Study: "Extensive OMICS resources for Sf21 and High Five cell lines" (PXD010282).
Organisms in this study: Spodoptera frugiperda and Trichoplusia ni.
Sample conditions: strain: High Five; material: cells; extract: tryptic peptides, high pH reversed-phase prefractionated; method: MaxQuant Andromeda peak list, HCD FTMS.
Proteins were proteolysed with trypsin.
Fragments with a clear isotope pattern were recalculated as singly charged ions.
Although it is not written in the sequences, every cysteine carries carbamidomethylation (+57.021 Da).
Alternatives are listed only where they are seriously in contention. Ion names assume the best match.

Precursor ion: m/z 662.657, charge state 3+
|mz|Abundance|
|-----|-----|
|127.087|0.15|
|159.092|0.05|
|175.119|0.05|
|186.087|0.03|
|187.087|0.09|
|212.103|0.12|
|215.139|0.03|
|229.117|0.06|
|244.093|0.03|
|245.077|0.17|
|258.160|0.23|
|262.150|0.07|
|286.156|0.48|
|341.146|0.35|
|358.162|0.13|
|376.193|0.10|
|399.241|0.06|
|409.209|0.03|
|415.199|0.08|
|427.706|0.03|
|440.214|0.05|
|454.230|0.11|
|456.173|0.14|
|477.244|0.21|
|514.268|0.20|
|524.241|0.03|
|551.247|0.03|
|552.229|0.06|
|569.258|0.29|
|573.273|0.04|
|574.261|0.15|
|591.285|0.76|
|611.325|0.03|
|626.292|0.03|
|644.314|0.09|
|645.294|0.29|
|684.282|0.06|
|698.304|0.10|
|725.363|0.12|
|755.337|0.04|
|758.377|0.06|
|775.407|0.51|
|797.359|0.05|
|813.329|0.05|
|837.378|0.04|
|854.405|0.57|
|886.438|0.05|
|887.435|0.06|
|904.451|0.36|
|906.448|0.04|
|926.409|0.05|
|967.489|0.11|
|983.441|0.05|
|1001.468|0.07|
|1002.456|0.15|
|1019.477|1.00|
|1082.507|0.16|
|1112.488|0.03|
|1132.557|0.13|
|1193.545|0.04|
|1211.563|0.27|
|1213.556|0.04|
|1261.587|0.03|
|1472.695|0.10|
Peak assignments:
immonium W: 159.092
y1: 175.119
int. AN: 186.087
int. PN: 212.103
int. LD: 229.117
int. NE: 244.093
int. N[Deamidated]E: 245.077
a2: 258.160
y2: 262.150
b2: 286.156
int. PNE: 341.146
int. EIN[Deamidated]: 358.162
y3: 376.193
b3: 399.241
int. WLD: 415.199
int. LDPN: 440.214
int. PNEI: 454.230
int. DPNE: 456.173
y4: 477.244
b4: 514.268
int. PNEIN[Deamidated]: 569.258
y5-H2O: 573.273
y5-NH3: 574.261
y5: 591.285
b5: 611.325
y6-H2O: 644.314
y6-NH3: 645.294
int. PNEIN[Deamidated]E: 698.304
b6: 725.363
y7-NH3: 758.377
y7: 775.407
b7-NH3: 837.378
b7: 854.405
y8-H2O: 886.438
y8-NH3: 887.435
y8: 904.451
b8: 967.489
y9-H2O: 1001.468
y9-NH3: 1002.456
y9: 1019.477
b9: 1082.507
y10: 1132.557
b10-H2O: 1193.545
b10: 1211.563
y11: 1261.587
y13: 1472.695
Proposed peptides:
1. VWLDPNEIN[Deamidated]EIANTNSR | 99%
Molecular formula: C85H132N24O31; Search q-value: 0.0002; Measured neutral mass: 1984.949 Da; Order taken from the database: V1-W2, I11-A12